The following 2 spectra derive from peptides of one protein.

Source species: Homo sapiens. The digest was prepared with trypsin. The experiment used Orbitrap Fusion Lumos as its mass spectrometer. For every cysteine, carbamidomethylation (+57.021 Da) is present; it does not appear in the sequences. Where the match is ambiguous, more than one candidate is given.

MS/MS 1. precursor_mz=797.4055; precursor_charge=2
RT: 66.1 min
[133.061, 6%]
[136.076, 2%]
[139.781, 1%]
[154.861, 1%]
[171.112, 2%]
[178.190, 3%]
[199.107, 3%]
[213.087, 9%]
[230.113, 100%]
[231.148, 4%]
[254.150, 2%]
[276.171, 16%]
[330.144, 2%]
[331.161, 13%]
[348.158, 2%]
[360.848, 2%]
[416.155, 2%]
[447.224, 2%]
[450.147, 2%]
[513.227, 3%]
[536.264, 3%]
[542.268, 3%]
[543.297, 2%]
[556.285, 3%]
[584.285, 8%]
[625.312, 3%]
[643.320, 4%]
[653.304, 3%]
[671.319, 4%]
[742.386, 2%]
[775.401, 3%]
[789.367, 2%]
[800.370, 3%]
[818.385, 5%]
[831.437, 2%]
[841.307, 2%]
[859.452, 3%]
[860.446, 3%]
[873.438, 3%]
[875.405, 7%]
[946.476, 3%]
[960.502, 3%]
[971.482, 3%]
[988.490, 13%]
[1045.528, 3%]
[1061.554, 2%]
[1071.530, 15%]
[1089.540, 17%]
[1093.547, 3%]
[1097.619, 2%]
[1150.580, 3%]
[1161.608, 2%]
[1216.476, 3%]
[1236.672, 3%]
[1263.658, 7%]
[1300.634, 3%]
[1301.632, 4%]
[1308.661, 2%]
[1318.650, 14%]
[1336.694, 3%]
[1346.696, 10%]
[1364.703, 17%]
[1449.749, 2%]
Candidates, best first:
1. FKPSYVHSFGLTPN - 99%
Ion assignments: [(133.061, "y1"), (136.076, "imm Y"), (171.112, "internal GL"), (199.107, "internal TP"), (213.087, "y2-NH3"), (230.113, "y2"), (276.171, "b2"), (330.144, "internal PSY-H2O"), (331.161, "y3"), (348.158, "internal PSY"), (447.224, "internal PSYV"), (584.285, "internal PSYVH"), (671.319, "internal PSYVHS"), (859.452, "b7"), (946.476, "b8"), (971.482, "y9"), (1093.547, "b9"), (1150.580, "b10"), (1263.658, "b11"), (1300.634, "y12-H2O"), (1301.632, "y12-NH3"), (1318.650, "y12"), (1346.696, "b12-H2O"), (1364.703, "b12")]

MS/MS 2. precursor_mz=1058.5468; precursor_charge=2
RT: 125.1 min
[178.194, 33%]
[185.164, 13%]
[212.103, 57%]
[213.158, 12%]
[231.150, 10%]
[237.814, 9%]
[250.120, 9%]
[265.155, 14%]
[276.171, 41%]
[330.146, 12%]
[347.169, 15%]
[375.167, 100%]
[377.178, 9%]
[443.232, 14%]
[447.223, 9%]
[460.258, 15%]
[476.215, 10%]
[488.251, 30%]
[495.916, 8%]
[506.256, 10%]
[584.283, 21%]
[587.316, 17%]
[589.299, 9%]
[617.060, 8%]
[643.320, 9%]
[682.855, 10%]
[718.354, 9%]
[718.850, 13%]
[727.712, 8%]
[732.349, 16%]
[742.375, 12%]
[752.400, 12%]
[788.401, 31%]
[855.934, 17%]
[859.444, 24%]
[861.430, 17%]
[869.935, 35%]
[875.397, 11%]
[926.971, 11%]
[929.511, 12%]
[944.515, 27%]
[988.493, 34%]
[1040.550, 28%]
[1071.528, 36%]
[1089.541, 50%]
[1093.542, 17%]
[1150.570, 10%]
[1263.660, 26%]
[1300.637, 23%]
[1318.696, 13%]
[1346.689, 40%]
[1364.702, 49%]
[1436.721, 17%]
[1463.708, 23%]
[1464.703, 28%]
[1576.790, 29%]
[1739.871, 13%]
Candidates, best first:
1. FKPSYVHSFGLTPNYIVF - 99%
Ion assignments: [(265.155, "y2"), (276.171, "b2"), (375.167, "internal PNY"), (443.232, "b4-NH3"), (447.223, "internal PSYV"), (460.258, "b4"), (476.215, "internal TPNY"), (488.251, "internal PNYI"), (584.283, "internal PSYVH"), (587.316, "internal PNYIV"), (682.855, "b12++"), (752.400, "y6"), (788.401, "b14++"), (859.444, "b7"), (861.430, "b15-NH3++"), (869.935, "b15++"), (1093.542, "b9"), (1150.570, "b10"), (1263.660, "b11"), (1346.689, "b12-H2O"), (1364.702, "b12")]

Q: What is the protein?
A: Retinoid isomerohydrolase (RPE65, Q16518).

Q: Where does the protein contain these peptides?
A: FKPSYVHSFGLTPN (235-248), FKPSYVHSFGLTPNYIVF (235-252).

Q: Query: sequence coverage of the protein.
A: Coverage = 18/533 residues = 3%.